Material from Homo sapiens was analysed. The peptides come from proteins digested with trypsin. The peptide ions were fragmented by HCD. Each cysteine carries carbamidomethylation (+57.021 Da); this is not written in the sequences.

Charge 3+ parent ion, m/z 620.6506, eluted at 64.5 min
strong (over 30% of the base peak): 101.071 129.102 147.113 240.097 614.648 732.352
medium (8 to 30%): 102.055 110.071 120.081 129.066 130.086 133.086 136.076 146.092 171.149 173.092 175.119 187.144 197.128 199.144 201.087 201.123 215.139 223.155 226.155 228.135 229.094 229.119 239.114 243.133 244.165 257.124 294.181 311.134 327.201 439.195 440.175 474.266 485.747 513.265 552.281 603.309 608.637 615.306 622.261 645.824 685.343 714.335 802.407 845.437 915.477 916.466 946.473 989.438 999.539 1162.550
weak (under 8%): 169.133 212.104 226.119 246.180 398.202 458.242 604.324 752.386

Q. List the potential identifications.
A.
- QQAEIKDTTLEENNVK (high)

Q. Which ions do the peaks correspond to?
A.
y1-H2O+ 129.102
y6+ 732.352
parent-H2O+++ 614.648
a1+ 101.071
b2-NH3+ 240.097
y1+ 147.113
y5+ 603.309
imm(E) 102.055
y7+ 845.437
b4-H2O+ 439.195
y1-NH3+ 130.086
b5-H2O+ 552.281
b4-NH3+ 440.175
y14++ 802.407
b3-NH3+ 311.134
y4+ 474.266
y8+ 946.473
y6-H2O+ 714.335
y10+ 1162.550
y11++ 645.824
b2-H2O+ 239.114
b2+ 257.124
y2+ 246.180
b7-H2O++ 398.202

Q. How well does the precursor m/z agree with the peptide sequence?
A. Calculated m/z 620.6497 implies an error of +1.5 ppm.

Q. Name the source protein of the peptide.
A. Girdin (CCDC88A, Q3V6T2), residues 843 to 858.

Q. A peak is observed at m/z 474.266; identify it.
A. The m/z 474.266 peak is y4+, meaning the last 4 residues (NNVK), charge 1+.

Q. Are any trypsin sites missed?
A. 1: after K6.